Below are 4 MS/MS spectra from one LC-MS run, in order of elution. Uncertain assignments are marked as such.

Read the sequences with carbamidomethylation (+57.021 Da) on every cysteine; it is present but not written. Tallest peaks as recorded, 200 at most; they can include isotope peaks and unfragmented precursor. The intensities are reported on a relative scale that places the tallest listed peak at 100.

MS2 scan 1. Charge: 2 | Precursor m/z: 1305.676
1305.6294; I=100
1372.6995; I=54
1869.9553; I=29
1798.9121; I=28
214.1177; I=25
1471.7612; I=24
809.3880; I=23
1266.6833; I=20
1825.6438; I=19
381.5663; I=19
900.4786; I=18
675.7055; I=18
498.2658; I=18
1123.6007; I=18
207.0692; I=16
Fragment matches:
1372.6995  y18
1471.7612  y19 +V
1798.9121  y24
1869.9553  y25 +A
214.1177  b3 +AAA
498.2658  b7
Best match: AAAVGGAGSVAGGGGVVGGAGVGGGGAVGSGTVGR, 0.60
Precursor neutral mass: 2609.337 Da

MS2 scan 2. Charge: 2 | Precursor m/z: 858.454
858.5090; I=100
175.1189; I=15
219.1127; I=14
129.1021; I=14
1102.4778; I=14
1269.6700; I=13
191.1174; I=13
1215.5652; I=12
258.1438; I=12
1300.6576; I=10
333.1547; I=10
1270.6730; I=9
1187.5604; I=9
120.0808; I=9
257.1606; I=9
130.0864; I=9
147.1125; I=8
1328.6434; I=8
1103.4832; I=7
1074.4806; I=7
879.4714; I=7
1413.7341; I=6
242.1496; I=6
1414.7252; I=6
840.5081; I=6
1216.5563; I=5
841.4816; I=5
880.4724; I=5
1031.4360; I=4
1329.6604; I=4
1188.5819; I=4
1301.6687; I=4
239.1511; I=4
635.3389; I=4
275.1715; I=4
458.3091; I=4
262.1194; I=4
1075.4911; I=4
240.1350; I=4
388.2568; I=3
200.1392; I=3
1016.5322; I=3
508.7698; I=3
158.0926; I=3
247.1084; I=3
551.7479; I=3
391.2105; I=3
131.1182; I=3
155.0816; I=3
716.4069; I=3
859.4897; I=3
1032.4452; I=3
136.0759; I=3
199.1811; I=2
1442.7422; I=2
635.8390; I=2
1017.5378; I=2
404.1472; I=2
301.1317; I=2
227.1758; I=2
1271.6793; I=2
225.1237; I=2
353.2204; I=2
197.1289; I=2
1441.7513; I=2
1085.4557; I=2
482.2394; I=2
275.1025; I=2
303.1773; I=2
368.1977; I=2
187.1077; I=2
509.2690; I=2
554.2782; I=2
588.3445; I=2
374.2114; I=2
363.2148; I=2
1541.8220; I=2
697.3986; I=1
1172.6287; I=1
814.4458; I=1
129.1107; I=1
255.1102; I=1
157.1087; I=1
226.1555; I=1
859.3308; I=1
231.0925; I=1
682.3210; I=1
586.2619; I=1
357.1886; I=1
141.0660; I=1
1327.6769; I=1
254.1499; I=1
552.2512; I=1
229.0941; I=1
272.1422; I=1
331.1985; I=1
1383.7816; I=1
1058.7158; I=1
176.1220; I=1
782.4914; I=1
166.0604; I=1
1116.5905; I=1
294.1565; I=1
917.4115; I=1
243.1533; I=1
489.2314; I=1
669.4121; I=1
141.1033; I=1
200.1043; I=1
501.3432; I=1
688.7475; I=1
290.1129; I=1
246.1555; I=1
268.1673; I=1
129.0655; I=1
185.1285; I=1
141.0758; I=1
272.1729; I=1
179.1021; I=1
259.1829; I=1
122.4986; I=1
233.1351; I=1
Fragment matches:
147.1125  y1 +K
275.1715  y2 +Q
388.2568  y3 +L
501.3432  y4 +L
275.1025  b2 +[Gln->pyro-Glu]-QY
404.1472  b3 +E
917.4115  b7
1031.4360  b8 +N
1102.4778  b9 +A
551.7479  b9^2
1215.5652  b10 +I
1328.6434  b11 +L
1441.7513  b12 +L
129.1021  y1-H2O
130.0864  y1-NH3
257.1606  y2-H2O
258.1438  y2-NH3
782.4914  y7-NH3
1085.4557  b9-NH3
247.1084  a2
1074.4806  a9
1300.6576  a11
1413.7341  a12
136.0759  imm(Y)
552.2512  b9^2 iso1
1032.4452  b8 iso1
1075.4911  a9 iso1
1103.4832  b9 iso1
1301.6687  a11 iso1
1414.7252  a12 iso1
1442.7422  b12 iso1
Best match: [Gln->pyro-Glu]-QYEIDRENAILLQK, 0.99
Mods: cyclisation to pyroglutamate on the N-terminus | Explained intensity: 31% | Bonds covered: 9 of 13 | Protein match: Uncharacterized protein (CHLRE_12g484900v5, A0A2K3D1R4) | Species: Chlamydomonas reinhardtii | Precursor neutral mass: 1714.893 Da | Stretches of unproven order: Q1-Y2, I4-E7

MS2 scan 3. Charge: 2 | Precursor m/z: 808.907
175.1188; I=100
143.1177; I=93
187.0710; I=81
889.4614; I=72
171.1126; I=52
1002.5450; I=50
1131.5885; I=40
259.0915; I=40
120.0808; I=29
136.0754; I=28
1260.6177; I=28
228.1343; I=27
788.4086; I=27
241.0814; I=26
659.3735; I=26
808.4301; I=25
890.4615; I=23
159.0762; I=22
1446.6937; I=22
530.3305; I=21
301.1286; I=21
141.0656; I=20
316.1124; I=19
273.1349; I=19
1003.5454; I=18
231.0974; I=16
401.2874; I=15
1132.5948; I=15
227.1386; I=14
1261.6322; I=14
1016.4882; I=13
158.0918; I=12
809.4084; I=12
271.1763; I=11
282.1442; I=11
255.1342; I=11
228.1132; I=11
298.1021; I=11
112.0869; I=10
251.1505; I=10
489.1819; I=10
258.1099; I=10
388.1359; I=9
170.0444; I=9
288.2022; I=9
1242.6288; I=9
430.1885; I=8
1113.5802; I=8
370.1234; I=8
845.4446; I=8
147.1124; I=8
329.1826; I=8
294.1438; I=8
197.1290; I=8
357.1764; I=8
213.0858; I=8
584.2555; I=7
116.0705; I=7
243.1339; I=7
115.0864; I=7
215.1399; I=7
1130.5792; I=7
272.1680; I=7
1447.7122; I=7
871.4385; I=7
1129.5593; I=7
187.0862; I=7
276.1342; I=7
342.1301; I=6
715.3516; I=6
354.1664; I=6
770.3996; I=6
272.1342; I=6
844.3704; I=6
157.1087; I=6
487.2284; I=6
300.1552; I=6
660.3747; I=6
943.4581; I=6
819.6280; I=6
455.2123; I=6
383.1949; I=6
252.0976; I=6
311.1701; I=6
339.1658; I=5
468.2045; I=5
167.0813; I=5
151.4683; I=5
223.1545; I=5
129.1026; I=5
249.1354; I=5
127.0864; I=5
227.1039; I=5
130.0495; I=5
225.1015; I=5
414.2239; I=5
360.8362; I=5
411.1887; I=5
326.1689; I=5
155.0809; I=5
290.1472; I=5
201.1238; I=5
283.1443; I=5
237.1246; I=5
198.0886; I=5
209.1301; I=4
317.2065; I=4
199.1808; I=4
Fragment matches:
175.1188  y1 +R
288.2022  y2 +L
401.2874  y3 +L
530.3305  y4 +E
659.3735  y5 +E
788.4086  y6 +E
889.4614  y7 +T
1002.5450  y8 +L
1131.5885  y9 +E
1446.6937  y12 +GEE
171.1126  b2 +GL
228.1343  b3 +G
357.1764  b4 +E
157.1087  y1-H2O
158.0918  y1-NH3
271.1763  y2-NH3
770.3996  y6-H2O
1113.5802  y9-H2O
1242.6288  y10-H2O
339.1658  b4-H2O
468.2045  b5-H2O
143.1177  a2
329.1826  a4
159.0762  int. GE-CO
187.0710  int. GE
197.1290  int. LT-H2O
213.0858  int. TE-H2O
215.1399  int. LT
231.0974  int. TE
241.0814  int. EE-H2O
243.1339  int. EL
259.0915  int. EE
282.1442  int. LGE-H2O
298.1021  int. GEE-H2O
300.1552  int. LGE
316.1124  int. GEE
370.1234  int. EEE-H2O
388.1359  int. EEE
489.1819  int. TEEE
112.0869  imm(R-NH3)
283.1443  int. LGE-H2O iso1
660.3747  y5 iso1
890.4615  y7 iso1
1003.5454  y8 iso1
1132.5948  y9 iso1
Best match: GLGEEELTEEELLR, 0.99
Mods: none | Explained intensity: 65% | Bonds covered: 12 of 13 | Precursor neutral mass: 1615.799 Da | Stretches of unproven order: G1-L2

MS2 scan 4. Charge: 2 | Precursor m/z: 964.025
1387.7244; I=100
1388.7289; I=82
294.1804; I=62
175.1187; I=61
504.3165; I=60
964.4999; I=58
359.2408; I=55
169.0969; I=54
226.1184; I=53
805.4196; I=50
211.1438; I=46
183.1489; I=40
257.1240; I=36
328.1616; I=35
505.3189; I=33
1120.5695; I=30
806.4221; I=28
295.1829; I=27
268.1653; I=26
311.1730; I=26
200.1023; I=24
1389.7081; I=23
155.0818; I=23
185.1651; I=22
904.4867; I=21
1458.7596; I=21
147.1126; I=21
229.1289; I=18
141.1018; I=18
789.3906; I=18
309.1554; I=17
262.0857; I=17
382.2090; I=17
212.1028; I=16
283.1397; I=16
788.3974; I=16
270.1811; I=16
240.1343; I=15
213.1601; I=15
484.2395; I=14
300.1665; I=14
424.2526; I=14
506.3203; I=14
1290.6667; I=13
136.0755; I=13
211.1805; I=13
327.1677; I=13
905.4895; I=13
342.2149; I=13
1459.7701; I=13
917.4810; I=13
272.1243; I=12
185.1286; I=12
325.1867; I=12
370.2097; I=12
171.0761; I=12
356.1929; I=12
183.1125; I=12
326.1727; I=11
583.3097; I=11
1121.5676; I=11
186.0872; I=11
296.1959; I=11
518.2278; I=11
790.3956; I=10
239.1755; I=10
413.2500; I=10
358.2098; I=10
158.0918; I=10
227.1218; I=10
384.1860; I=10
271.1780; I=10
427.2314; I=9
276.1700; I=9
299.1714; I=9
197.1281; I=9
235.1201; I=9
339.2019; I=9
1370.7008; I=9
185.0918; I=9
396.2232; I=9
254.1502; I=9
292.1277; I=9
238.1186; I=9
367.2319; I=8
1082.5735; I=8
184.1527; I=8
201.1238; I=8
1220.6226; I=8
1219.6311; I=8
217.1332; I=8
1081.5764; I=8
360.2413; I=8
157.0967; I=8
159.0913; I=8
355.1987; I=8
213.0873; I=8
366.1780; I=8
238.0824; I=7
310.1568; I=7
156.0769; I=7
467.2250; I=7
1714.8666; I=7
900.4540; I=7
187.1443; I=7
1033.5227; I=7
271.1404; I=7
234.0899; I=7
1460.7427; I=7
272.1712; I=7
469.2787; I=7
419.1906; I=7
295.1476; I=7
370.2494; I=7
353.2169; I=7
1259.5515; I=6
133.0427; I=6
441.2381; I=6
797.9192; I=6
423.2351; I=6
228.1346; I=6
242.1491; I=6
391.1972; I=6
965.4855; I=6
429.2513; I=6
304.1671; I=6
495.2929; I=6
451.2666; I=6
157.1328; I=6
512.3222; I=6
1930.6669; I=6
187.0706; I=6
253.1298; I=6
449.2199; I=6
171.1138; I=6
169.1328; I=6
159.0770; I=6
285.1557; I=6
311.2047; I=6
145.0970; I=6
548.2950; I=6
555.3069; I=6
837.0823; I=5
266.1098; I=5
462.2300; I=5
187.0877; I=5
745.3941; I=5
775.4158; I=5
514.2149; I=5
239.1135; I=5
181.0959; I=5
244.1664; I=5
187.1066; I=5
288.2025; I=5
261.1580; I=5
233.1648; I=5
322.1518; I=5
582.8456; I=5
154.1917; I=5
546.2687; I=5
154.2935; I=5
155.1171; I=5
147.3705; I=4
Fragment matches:
175.1187  y1 +R
288.2025  y2 +L
359.2408  y3 +A
805.4196  y7
904.4867  y8 +V
1033.5227  y9 +E
1120.5695  y10 +S
1219.6311  y11 +V
1290.6667  y12 +A
1387.7244  y13 +P
1458.7596  y14 +A
1714.8666  y18
213.1601  b2 +LV
270.1811  b3 +G
469.2787  b6 +AGA
158.0918  y1-NH3
271.1780  y2-NH3
342.2149  y3-NH3
788.3974  y7-NH3
1370.7008  y13-NH3
451.2666  b6-H2O
185.1651  a2
186.0872  int. GAG
200.1023  int. AGA
228.1346  int. VGA
240.1343  int. AAP
257.1240  int. GAGA
268.1653  int. PAV
271.1404  int. AGAA
285.1557  int. VGAG
311.1730  int. AAPA
326.1727  int. EVP
339.2019  int. APAV
355.1987  int. PAVS
484.2395  int. PAVSE
518.2278  int. PFSDA
583.3097  int. PAVSEV
360.2413  y3 iso1
806.4221  y7 iso1
905.4895  y8 iso1
1121.5676  y10 iso1
1388.7289  y13 iso1
1459.7701  y14 iso1
Best match: LVGAGAAPAVSEVPFSDALR, 0.99
Mods: none | Explained intensity: 38% | Bonds covered: 13 of 19 | Protein match: WW domain-containing protein (CHLRE_06g278234v5, A0A2K3DP80) | Species: Chlamydomonas reinhardtii | Precursor neutral mass: 1926.035 Da | Stretches of unproven order: L1-V2, A4-A6, P14-D17

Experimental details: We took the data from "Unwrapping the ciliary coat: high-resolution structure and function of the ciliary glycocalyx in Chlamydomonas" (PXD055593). Source species: Chlamydomonas reinhardtii. The study characterises the ciliary glycocalyx of Chlamydomonas reinhardtii, whose main component is the mucin-like glycoprotein FMG1B, using cryo-EM, cryo-ET and proteomics, and compares wild type with fmg1b and fmg1a-fmg1b mutants. The runs deposited here are in-source CID LC-MS/MS analyses of isolated cilia from the wild-type strain, used to identify N-glycosites of FMG1B. Conditions of this sample: strain: M32; genotype: wild type; material: isolated cilia. Proteins were proteolysed with trypsin. Acquisition: HCD on Q Exactive HF.